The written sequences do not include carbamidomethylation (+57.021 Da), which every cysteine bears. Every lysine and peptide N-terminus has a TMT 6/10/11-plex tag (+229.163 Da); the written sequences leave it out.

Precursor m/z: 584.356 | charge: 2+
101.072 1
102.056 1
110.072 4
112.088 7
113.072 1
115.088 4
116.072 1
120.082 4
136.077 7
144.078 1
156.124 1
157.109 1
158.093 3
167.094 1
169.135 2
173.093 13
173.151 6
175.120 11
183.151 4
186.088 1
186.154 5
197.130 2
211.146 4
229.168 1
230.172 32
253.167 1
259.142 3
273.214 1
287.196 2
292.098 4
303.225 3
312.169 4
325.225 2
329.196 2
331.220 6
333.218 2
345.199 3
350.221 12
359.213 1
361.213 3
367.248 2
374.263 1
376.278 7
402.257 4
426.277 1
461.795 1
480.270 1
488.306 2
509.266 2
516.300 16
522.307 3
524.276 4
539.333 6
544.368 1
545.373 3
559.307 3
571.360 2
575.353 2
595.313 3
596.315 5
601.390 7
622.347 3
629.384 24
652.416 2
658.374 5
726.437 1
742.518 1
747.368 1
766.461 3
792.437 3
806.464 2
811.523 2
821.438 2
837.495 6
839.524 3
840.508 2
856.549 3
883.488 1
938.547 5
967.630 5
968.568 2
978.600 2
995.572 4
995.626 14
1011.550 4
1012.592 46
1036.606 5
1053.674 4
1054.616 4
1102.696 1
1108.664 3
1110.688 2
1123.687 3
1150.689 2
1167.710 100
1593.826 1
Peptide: TANLPLRPG [0.99]
Modifications: only the fixed ones; Formula: C49[13C]4H91N14[15N]O14; Calculated monoisotopic mass: 1166.6974 Da; Explained intensity: 52%; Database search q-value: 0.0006; Protein match: ABC-type transporter, periplasmic component: PAAT family (H16_A0772, Q0KDK2); Neutral mass: 1166.697 Da; Specificity: one end was not made by the enzyme
Ion assignments:
112.088 immonium R-NH3
173.093 y2
230.172 intact tag
303.225 a1
312.169 y3-NH3
329.196 y3
331.220 b1
367.248 int. PLR
374.263 a2
402.257 b2
488.306 a3
516.300 b3
522.307 y5-NH3
539.333 y5
575.353 precursor-H2O++
601.390 a4
629.384 b4
652.416 y6
726.437 b5
766.461 y7
811.523 a6
837.495 y8
839.524 b6
967.630 a7
978.600 b7-NH3
995.626 b7
1167.710 precursor

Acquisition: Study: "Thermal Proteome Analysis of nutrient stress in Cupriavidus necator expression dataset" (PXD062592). Species of origin: Cupriavidus necator H16. The sample: strain: H16; material: cells. Digestion of the proteins employed trypsin. MS/MS acquired on Q Exactive. The software merged each recognised isotope cluster into one peak at charge 1.